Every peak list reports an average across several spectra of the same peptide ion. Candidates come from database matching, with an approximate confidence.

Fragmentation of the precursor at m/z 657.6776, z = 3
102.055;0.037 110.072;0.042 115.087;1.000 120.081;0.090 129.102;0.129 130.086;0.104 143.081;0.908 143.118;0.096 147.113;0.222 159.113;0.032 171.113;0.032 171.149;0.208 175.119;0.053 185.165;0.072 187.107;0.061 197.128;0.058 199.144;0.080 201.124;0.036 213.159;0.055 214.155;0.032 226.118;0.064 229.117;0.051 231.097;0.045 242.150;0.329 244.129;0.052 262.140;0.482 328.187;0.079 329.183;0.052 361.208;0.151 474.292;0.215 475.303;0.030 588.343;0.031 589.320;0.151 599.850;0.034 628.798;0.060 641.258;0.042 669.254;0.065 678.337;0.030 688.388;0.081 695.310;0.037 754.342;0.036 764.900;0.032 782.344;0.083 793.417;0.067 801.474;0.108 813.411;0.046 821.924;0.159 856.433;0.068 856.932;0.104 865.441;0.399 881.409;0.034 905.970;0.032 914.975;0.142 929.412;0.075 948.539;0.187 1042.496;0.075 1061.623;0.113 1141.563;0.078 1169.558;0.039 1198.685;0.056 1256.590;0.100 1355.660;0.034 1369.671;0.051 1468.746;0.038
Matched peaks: {"110.072": "immonium H", "115.087": "a1", "120.081": "immonium F", "129.102": "y1-H2O", "130.086": "y1-NH3", "143.081": "b1", "147.113": "y1", "159.113": "int VS-CO", "185.165": "int LV-CO", "187.107": "int VS", "201.124": "int DL-CO", "213.159": "int LV", "214.155": "a2", "229.117": "int DL", "242.150": "b2", "244.129": "y2-H2O", "262.140": "y2", "328.187": "int LVD", "329.183": "b3", "361.208": "y3", "474.292": "y4", "475.303": "y4 isotope", "589.320": "y5", "599.850": "y10++", "688.388": "y6", "764.900": "y13++", "793.417": "y14++", "801.474": "y7", "813.411": "y15-NH3++", "821.924": "y15++", "856.433": "y16-H2O++", "856.932": "y16-NH3++", "865.441": "y16++", "905.970": "y17-H2O++", "914.975": "y17++", "948.539": "y8", "1061.623": "y9", "1198.685": "y10"}
Likeliest peptide: (carb)-VVSGGTDNHLFLVDLVDK, secure, 99%
Mods: carbamylation on the N-terminus
Chemical formula: C87H139N23O29
Calculated mass: 1970.0109 Da
Taxon: Escherichia coli
Order not shown by the fragments: T6-N8

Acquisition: Origin (species): Escherichia coli. Fragmentation = HCD.